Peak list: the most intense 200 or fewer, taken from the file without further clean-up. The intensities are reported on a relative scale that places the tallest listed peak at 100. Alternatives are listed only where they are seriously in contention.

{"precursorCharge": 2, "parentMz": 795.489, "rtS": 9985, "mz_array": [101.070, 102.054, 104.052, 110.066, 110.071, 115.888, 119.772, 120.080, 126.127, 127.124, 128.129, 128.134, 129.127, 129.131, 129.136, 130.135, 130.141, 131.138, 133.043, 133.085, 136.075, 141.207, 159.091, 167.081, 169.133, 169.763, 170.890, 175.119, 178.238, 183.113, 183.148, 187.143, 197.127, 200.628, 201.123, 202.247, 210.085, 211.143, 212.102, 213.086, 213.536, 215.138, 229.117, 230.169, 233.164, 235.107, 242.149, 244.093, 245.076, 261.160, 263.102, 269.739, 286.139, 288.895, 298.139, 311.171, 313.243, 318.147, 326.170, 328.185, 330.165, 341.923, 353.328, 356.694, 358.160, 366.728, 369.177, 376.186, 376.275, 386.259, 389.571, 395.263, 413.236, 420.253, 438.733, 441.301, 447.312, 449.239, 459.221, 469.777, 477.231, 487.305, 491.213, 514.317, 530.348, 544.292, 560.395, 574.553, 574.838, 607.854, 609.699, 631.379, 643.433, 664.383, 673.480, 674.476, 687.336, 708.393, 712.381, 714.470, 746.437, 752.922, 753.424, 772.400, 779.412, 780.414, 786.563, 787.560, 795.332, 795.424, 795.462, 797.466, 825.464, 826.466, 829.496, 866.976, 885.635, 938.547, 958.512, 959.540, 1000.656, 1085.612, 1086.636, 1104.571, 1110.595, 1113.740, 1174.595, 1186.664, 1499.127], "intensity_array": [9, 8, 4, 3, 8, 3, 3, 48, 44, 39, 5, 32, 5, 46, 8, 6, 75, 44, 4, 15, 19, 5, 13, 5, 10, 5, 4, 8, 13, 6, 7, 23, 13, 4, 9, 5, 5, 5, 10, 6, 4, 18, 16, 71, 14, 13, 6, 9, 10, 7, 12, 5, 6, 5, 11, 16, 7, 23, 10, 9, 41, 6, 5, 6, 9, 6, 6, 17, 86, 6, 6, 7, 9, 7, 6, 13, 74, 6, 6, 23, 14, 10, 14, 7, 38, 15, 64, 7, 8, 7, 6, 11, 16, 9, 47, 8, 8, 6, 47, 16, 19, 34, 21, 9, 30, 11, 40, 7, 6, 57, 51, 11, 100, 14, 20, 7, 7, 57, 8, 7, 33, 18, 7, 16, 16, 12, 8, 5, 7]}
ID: TLDFIDVLLLAK(tmt), 99%
Modified residues: a TMT 6/10/11-plex tag on K12
Molecular formula: C73[13C]4H129N14[15N]O20
Theoretical neutral mass: 1588.9643 Da
Intensity explained: 44%
Backbone bonds with an ion: 10 of 11
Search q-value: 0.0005
Matched peaks: [(120.080, "Imm-F"), (126.127, "tag reporter"), (127.124, "tag reporter"), (128.129, "tag reporter"), (128.134, "tag reporter"), (129.127, "tag reporter"), (129.131, "tag reporter"), (129.136, "tag reporter"), (130.135, "tag reporter"), (130.141, "tag reporter"), (131.138, "tag reporter"), (187.143, "a2"), (197.127, "b2-H2O"), (215.138, "b2"), (230.169, "whole tag"), (328.185, "internal IDV"), (330.165, "b3"), (376.186, "internal LDF"), (376.275, "y1"), (447.312, "y2"), (449.239, "a4"), (459.221, "b4-H2O"), (477.231, "b4"), (491.213, "internal DFID"), (560.395, "y3"), (673.480, "y4"), (687.336, "b6-H2O"), (786.563, "y5"), (787.560, "y5 M+1"), (885.635, "y6"), (1000.656, "y7"), (1113.740, "y8")]

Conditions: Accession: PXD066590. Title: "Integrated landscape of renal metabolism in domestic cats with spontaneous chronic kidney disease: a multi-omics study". Sample species: Felis catus. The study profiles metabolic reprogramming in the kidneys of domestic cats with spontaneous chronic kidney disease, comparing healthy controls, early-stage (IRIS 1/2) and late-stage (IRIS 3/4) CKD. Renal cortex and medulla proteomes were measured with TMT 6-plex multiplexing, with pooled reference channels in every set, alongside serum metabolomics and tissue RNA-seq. Experimental condition: material: kidney cortex. The proteins underwent trypsin digestion. The experiment used Orbitrap Fusion Lumos as its mass spectrometer.